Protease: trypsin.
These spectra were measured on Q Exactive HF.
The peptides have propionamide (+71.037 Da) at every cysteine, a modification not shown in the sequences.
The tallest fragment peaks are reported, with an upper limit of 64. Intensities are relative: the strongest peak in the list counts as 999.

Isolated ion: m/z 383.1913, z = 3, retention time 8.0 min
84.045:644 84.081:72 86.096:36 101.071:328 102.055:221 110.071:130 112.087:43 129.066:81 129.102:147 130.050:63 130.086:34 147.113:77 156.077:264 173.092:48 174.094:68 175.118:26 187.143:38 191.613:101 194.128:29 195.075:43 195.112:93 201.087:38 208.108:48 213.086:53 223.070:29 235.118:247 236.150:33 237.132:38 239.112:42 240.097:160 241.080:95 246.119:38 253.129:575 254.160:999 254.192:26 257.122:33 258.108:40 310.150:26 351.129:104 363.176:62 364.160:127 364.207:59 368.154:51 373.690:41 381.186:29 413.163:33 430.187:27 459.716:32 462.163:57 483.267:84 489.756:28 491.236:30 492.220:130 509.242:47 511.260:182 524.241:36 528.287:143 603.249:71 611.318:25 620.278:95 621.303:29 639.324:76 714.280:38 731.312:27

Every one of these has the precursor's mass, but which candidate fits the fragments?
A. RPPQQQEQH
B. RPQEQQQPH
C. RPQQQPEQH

B.

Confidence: 0.99
Peak identities: 84.045 is imm(E-H2O), 101.071 is imm(Q), 102.055 is imm(E), 110.071 is imm(H), 112.087 is imm(R-NH3), 156.077 is y1, 191.613 is b3++, 235.118 is y2-H2O, 236.150 is b2-H2O, 237.132 is b2-NH3, 240.097 is int. QE-H2O, 253.129 is y2, 254.160 is b2, 257.122 is int. QQ, 258.108 is int. QE, 363.176 is y3-H2O, 364.160 is y3-NH3, 364.207 is b3-H2O, 381.186 is y3, 483.267 is a4, 491.236 is y4-H2O, 492.220 is y4-NH3, 509.242 is y4, 511.260 is b4, 620.278 is y5-NH3, 621.303 is b5-H2O, 639.324 is b5